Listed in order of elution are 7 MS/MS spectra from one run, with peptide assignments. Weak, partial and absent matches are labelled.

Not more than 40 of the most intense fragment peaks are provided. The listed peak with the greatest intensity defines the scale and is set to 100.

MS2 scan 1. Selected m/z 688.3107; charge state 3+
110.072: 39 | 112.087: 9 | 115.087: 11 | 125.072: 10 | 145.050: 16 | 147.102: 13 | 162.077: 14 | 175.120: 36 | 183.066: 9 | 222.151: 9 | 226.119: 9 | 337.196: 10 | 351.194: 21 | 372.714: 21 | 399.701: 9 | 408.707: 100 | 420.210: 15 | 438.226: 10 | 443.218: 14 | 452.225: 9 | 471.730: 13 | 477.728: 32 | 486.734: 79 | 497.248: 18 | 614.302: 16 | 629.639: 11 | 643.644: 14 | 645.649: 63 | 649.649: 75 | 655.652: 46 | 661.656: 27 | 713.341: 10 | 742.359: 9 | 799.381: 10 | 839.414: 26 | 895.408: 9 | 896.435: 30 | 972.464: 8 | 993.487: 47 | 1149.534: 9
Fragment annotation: 175.120 (y1 +R), 614.302 (y5), 742.359 (y6 +Q), 839.414 (y7 +P), 420.210 (y7++), 896.435 (y8 +G), 993.487 (y9 +P), 497.248 (y9++), 222.151 (b2++ +(+229.16)-GR), 351.194 (b4++ +EE), 408.707 (b5++ +D), 452.225 (b6++ +S), 1149.534 (y11-H3PO4), 799.381 (b5-NH3), 399.701 (b5-H2O++), 443.218 (b6-H2O++), 972.464 (b7-H3PO4), 486.734 (b7-H3PO4++), 655.652 (p-H3PO4+++), 226.119 (PQ internal), 110.072 (imm. H), 112.087 (imm. R-NH3)
Candidates, best first: {"(+229.16)-GREEDSS(+79.97)PGPQSQSHR": 0.80, "(+229.16)-GREEDS(+79.97)SPGPQSQSHR": 0.20}
Neutral mass: 2061.910 Da

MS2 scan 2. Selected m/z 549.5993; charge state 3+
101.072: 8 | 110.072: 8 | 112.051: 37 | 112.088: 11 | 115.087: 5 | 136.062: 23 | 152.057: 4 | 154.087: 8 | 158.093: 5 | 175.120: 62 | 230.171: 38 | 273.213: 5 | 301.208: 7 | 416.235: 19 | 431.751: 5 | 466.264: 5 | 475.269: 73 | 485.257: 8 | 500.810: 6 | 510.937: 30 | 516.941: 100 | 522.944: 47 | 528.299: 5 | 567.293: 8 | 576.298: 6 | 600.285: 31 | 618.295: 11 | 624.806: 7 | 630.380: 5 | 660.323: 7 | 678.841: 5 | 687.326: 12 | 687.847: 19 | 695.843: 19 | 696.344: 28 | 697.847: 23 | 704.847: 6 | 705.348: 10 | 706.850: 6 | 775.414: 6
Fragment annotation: 175.120 (y1 +R), 431.751 (y5++), 301.208 (b1 +(+229.16)-A), 416.235 (b2 +D), 618.295 (b4 +SD), 158.093 (y1-NH3), 630.380 (y3-NH3), 466.264 (y6-H3PO4++), 567.293 (y8-H3PO4++), 624.806 (y9-H3PO4++), 485.257 (b3-H2O), 600.285 (b4-H2O), 687.847 (b9-H3PO4++), 273.213 (a1), 475.269 (a3), 516.941 (p-H3PO4+++), 101.072 (imm. Q), 112.088 (imm. R-NH3), 230.171 (tag ion)
Candidates, best first: {"(+229.16)-ADSDS(+79.97)SQK(+229.16)DR": 0.70, "(+229.16)-ADS(+79.97)DSSQK(+229.16)DR": 0.25}
Neutral mass: 1645.776 Da

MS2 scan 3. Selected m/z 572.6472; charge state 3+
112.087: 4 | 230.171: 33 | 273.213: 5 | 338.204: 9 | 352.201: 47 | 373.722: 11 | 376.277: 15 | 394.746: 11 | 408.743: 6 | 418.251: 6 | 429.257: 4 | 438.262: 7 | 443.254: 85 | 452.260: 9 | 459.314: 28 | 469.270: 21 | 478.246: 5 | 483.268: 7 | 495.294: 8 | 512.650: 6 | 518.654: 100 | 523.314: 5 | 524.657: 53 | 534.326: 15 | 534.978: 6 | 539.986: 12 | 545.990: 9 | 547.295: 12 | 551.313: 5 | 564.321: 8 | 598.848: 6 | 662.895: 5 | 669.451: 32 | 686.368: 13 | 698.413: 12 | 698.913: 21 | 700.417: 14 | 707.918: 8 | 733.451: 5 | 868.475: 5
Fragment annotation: 376.277 (y1 +K(+229.16)), 523.314 (y2 +M(+15.99)), 733.451 (y4 +PL), 418.251 (b2 +(+229.16)-ST), 547.295 (b3 +E), 352.201 (b4++ +R), 408.743 (b5++ +L), 459.314 (y2-CH4SO), 669.451 (y4-CH4SO), 686.368 (b4-NH3), 443.254 (b6-H3PO4++), 539.986 (p-H3PO4+++), 551.313 (p-CH4SO+++), 112.087 (imm. R-NH3), 230.171 (tag ion)
Candidates, best first: {"(+229.16)-STERLS(+79.97)PLM(+15.99)K(+229.16)": 0.99}
Mods: a TMT 6/10/11-plex tag on the N-terminus, phosphorylation on S6, oxidation on M9 and a TMT 6/10/11-plex tag on K10; Neutral mass: 1714.920 Da

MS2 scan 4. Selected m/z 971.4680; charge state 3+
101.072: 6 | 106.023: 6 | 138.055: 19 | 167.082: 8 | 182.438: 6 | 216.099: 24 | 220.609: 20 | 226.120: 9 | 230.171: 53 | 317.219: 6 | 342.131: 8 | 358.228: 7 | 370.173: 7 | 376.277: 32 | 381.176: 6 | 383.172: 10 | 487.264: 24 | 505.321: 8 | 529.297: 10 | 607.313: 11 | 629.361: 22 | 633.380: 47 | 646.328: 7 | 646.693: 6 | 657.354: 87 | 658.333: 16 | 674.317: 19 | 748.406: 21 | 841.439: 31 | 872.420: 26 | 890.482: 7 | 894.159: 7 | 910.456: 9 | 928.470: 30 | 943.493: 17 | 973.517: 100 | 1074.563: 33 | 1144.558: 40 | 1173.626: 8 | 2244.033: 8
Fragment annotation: 376.277 (y1 +K(+229.16)), 505.321 (y2 +E), 633.380 (y3 +Q), 748.406 (y4 +D), 973.517 (y6 +PQ), 487.264 (y6++), 1074.563 (y7 +T), 1173.626 (y8 +V), 358.228 (b1 +(+229.16)-Q), 529.297 (b4 +GGG), 657.354 (b5 +Q), 841.439 (b7 +PS), 928.470 (b8 +S), 910.456 (b8-H2O), 1144.558 (b10-H3PO4), 629.361 (a5), 216.099 (QS internal), 226.120 (QP internal), 370.173 (GQPS internal), 101.072 (imm. Q), 230.171 (tag ion)
Candidates, best first: {"(+229.16)-QGGGQPSSFS(+79.97)PGQSQVTPQDQEK(+229.16)": 0.95}
Mods: a TMT 6/10/11-plex tag on the N-terminus, phosphorylation on S10 and a TMT 6/10/11-plex tag on K23; Neutral mass: 2911.382 Da

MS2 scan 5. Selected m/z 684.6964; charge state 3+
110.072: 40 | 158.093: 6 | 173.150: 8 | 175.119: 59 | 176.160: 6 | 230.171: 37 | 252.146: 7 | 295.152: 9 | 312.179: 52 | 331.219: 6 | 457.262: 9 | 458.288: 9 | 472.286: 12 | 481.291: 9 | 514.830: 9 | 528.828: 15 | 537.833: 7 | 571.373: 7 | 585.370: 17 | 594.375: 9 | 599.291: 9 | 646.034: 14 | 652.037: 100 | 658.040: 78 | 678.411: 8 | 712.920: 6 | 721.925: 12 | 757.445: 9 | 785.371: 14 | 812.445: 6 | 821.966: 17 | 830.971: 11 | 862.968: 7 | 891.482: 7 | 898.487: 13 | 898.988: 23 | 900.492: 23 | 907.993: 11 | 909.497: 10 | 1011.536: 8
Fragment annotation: 175.119 (y1 +R), 312.179 (y2 +H), 599.291 (y5 +SAE), 785.371 (y6 +W), 1011.536 (y8 +LL), 331.219 (b1 +(+229.16)-T), 158.093 (y1-NH3), 295.152 (y2-NH3), 812.445 (y12-H3PO4++), 457.262 (b3-H3PO4), 472.286 (b5-H3PO4++), 528.828 (b6-H3PO4++), 585.370 (b7-H3PO4++), 678.411 (b8-H3PO4++), 721.925 (b9-H3PO4++), 757.445 (b10-H3PO4++), 821.966 (b11-H3PO4++), 652.037 (p-H3PO4+++), 110.072 (imm. H), 230.171 (tag ion)
Candidates, best first: {"(+229.16)-TGS(+79.97)K(+229.16)ELLWSAEHR": 0.98}
Mods: a TMT 6/10/11-plex tag on the N-terminus, phosphorylation on S3 and a TMT 6/10/11-plex tag on K4; Neutral mass: 2051.067 Da

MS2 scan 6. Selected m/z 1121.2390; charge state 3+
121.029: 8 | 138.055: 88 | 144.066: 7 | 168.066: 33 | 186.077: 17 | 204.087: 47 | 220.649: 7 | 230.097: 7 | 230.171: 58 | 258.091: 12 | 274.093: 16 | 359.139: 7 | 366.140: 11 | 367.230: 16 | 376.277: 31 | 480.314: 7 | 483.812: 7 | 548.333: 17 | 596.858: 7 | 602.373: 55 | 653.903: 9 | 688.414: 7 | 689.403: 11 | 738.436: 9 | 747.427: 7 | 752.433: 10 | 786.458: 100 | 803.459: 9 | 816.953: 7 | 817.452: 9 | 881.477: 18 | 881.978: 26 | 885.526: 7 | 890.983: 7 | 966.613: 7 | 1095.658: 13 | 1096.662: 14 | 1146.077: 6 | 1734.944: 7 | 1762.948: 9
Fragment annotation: 376.277 (y1 +K(+229.16)), 602.373 (y3 +PE), 689.403 (y4 +S), 786.458 (y5 +P), 885.526 (y6 +V), 367.230 (b1 +(+229.16)-H), 480.314 (b2 +I), 966.613 (b4 +K(+229.16)E), 483.812 (b4++), 1095.658 (b5 +E), 548.333 (b5++), 596.858 (b6++ +P), 752.433 (b9-H3PO4++), 816.953 (b10-H3PO4++), 881.477 (b11-H3PO4++), 230.097 (PC(+57.02)-CO internal), 258.091 (PC(+57.02) internal), 359.139 (PC(+57.02)T internal), 230.171 (tag ion), 817.452 (b10-H3PO4++ M+1), 881.978 (b11-H3PO4++ M+1), 1096.662 (b5 M+1)
Candidates, best first: {"(+229.16)-HIK(+229.16)EEPLS(+79.97)EEEPC(+57.02)TSTAVPSPEK(+229.16)": 0.99}
Mods: a TMT 6/10/11-plex tag on the N-terminus, a TMT 6/10/11-plex tag on K3, phosphorylation on S8, carbamidomethylation on C13 and a TMT 6/10/11-plex tag on K23; Neutral mass: 3360.695 Da

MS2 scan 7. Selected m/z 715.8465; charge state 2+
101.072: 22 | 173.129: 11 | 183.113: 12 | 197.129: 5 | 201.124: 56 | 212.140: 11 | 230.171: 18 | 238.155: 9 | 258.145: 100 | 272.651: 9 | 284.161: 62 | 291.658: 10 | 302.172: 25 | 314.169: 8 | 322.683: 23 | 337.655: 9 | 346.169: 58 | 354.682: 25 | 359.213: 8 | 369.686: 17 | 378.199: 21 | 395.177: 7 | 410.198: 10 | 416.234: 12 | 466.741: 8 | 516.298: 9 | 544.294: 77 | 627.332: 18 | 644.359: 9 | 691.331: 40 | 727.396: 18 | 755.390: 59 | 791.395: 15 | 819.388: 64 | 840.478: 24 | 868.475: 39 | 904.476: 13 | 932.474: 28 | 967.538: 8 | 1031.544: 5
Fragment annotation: 359.213 (b1 +(+229.16)-E), 416.234 (b2 +G), 544.294 (b3 +Q), 691.331 (b4 +M(+15.99)), 819.388 (b5 +Q), 932.474 (b6 +L), 1031.544 (b7 +V), 201.124 (y2-H3PO4), 302.172 (y3-H3PO4), 627.332 (b4-CH4SO), 755.390 (b5-CH4SO), 868.475 (b6-CH4SO), 967.538 (b7-CH4SO), 516.298 (a3), 791.395 (a5), 904.476 (a6), 101.072 (imm. Q), 230.171 (tag ion)
Candidates, best first: {"(+229.16)-EGQM(+15.99)QLVTS(+79.97)L": 0.95}
Mods: a TMT 6/10/11-plex tag on the N-terminus, oxidation on M4 and phosphorylation on S9; Neutral mass: 1429.678 Da

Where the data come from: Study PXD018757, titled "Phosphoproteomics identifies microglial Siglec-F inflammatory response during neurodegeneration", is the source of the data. Source organism: Mus musculus. Urea lysis, trypsin digestion, TMT 6/10-plex labelling, pTyr IP plus IMAC, pSer/pThr motif IP, high-pH fractionation, Fe-NTA; nanoLC-MS/MS on Q Exactive Plus/HF-X Orbitrap, HCD. Recorded for this sample: method: TMT labelled, phosphopeptide enrichment, LC-MS/MS. Proteins were cut into peptides with trypsin. Fragmentation | HCD.